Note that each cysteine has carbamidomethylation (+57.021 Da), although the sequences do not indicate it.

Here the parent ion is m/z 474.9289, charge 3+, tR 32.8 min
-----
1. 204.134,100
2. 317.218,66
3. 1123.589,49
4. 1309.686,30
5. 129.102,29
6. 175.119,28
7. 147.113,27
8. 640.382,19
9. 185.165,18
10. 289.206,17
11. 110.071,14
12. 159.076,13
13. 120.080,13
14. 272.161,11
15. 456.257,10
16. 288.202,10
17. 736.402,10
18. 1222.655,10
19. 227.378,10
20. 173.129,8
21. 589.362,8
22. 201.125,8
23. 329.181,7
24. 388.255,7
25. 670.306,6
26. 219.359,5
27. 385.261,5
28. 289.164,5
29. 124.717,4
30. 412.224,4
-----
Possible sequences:
1. ISVPDRDPASPLR (99%)
Calculated monoisotopic mass: 1421.7627 Da
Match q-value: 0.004
Protein: Transmembrane glycoprotein NMB (GPNMB, Q14956)
Measured neutral mass: 1421.765 Da
Peptide ends: one end was not made by the enzyme
Order taken from the database: P4-D5, R6-D7, A9-S10
Fragment annotation:
mz,ion
173.129,a2
175.119,y1
201.125,b2
272.161,y5 2+
288.202,y2
385.261,y3
456.257,y8 2+
640.382,y6
1123.589,y10
1222.655,y11
1309.686,y12

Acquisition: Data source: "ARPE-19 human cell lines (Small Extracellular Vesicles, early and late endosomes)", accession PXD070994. The sample is from Homo sapiens. Experimental condition: strain: ARPE-19; material: small extracellular vesicles. The protease used was trypsin. Source instrument: Q Exactive HF.